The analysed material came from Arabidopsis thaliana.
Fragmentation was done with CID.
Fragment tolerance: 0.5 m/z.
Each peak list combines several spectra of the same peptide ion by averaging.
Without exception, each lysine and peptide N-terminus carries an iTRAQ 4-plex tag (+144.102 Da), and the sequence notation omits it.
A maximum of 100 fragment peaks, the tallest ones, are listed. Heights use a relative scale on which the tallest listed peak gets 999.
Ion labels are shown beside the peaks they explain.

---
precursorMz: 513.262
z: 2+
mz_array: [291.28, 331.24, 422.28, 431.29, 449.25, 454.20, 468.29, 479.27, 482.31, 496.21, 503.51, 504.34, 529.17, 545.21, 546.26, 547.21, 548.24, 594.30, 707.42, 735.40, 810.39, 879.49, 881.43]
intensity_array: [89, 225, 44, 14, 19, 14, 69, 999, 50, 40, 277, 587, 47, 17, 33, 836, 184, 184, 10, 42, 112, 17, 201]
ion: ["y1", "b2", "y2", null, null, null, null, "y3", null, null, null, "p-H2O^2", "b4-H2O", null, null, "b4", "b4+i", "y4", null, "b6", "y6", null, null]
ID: ADTN[+0.9840]GMK
Confidence in the match: 0.99
PTMs: deamidation on N4
Chemical formula: C36[13C]6H72N10[15N]2O15S
Calculated monoisotopic mass: 1024.5103 Da
Share of listed intensity explained: 81%
From protein: Aspartate aminotransferase, chloroplastic (ASP5, P46248)
Position in protein: 73-79
Order not fixed by the main ion series: none